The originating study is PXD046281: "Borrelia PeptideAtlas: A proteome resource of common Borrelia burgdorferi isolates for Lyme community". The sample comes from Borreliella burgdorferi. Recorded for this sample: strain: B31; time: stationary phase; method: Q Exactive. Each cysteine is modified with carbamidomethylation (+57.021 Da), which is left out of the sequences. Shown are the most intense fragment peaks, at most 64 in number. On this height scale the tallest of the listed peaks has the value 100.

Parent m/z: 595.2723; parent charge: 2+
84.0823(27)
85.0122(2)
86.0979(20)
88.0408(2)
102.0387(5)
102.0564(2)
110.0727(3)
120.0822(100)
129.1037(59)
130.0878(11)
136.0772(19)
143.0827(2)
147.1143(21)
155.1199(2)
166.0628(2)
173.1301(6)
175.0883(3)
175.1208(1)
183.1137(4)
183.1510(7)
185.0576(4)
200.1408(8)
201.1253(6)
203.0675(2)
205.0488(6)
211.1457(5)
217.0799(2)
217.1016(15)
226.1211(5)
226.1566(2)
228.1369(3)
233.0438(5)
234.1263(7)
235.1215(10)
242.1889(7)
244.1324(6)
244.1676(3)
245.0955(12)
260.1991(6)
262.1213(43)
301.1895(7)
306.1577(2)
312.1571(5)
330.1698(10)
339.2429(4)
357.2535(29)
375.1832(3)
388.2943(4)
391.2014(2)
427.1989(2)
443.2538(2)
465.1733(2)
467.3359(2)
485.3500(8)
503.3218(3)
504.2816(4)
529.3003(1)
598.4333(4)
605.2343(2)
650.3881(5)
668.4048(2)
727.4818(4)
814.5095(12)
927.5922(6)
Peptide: unidentified
Precursor neutral mass: 1188.530 Da